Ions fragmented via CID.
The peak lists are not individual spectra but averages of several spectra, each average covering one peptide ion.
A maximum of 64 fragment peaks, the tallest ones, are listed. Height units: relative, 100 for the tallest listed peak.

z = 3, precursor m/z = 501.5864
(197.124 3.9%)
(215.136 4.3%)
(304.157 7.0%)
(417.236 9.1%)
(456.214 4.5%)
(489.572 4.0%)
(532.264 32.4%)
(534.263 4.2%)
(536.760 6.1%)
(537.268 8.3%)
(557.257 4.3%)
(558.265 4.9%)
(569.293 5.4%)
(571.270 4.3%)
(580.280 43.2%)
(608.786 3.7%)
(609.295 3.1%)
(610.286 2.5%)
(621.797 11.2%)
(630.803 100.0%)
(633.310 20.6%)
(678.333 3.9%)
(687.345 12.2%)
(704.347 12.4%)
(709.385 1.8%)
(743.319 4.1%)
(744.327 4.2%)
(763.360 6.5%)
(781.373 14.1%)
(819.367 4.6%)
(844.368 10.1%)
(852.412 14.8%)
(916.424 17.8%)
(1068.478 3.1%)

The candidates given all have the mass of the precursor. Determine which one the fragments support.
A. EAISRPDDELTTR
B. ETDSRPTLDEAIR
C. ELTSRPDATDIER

Answer: C

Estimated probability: 0.99
Fragment assignments: 630.803 is y11²⁺; 580.280 is y10²⁺; 532.264 is y4; 633.310 is y5; 916.424 is y8; 852.412 is b8-H2O; 781.373 is b7-H2O; 704.347 is y6; 687.345 is y12²⁺; 621.797 is y11-H2O²⁺; 417.236 is y3; 304.157 is y2; 536.760 is y9²⁺; 569.293 is b5-H2O; 819.367 is y7; 456.214 is int(SRPD); 571.270 is y10-H2O²⁺; 215.136 is a2; 678.333 is y12-H2O²⁺; 1068.478 is b10-H2O